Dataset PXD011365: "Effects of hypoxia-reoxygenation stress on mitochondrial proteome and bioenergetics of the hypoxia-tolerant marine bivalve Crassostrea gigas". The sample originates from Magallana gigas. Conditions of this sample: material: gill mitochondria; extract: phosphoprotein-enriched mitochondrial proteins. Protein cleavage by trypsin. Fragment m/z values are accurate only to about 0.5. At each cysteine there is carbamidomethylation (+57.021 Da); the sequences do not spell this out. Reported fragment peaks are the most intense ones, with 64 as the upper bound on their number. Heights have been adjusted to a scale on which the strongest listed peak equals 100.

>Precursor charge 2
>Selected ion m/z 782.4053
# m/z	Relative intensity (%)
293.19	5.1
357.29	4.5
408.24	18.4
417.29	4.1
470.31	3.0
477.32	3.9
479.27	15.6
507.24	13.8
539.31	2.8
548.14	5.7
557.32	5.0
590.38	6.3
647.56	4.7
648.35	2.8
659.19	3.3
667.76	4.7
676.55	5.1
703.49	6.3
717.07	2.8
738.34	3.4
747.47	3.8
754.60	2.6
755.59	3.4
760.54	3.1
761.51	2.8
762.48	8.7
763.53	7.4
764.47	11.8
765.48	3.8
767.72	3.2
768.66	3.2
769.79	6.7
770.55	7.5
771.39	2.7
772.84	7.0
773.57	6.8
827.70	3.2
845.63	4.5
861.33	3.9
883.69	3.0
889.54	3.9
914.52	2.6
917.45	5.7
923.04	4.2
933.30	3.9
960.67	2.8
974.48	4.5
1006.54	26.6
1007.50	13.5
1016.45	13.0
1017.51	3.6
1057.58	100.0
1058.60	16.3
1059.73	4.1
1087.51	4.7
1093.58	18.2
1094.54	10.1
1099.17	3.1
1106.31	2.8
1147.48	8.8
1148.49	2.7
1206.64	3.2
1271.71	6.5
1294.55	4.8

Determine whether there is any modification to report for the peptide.
No reportable modification.

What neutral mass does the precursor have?
The value is 1562.796 Da, the product of (m/z − 1.00728) and 2.

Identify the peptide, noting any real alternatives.
YEDVPAWILTQTK
Confidence in the match: 99%
Not ruled out: none in contention

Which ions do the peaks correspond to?
293.19	b2
408.24	b3
477.32	y4
479.27	a4
507.24	b4
590.38	y5
703.49	y6
773.57	prec-H2O 2+
861.33	b7
889.54	y7
960.67	y8
974.48	b8
1057.58	y9
1058.60	y9 isotope
1087.51	b9
1271.71	y11